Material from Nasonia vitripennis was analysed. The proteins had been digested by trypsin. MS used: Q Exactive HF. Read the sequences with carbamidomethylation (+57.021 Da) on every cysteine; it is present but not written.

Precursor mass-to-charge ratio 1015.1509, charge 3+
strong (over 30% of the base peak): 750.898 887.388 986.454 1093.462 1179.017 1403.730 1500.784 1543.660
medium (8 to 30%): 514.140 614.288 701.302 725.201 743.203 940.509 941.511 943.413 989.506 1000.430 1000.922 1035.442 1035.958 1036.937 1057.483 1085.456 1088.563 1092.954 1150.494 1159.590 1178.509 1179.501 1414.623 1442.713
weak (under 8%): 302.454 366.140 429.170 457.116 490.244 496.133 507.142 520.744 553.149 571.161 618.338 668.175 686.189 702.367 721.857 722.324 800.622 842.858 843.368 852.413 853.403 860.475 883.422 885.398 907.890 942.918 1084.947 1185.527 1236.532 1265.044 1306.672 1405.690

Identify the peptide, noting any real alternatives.
KGDEGDVWVAQNDEPPFAVEEIKDVEK
Estimated confidence: highly likely

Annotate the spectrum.
ion	m/z
AQND internal	429.170
y4	490.244
b10-17^2+	520.744
y5	618.338
b7	701.302
y12^2+	702.367
y13^2+	750.898
y7	860.475
b8	887.388
b17^2+	942.918
b9	986.454
y8	989.506
b10	1057.483
y9	1088.563
y10	1159.590
b11	1185.527
y11	1306.672
y12	1403.730
b13	1414.623
y13	1500.784
b14	1543.660

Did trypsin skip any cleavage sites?
The number of missed sites is 2: after K1 and K23.

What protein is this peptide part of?
Uncharacterized protein (A0A7M7H3I1), residues 273 to 299.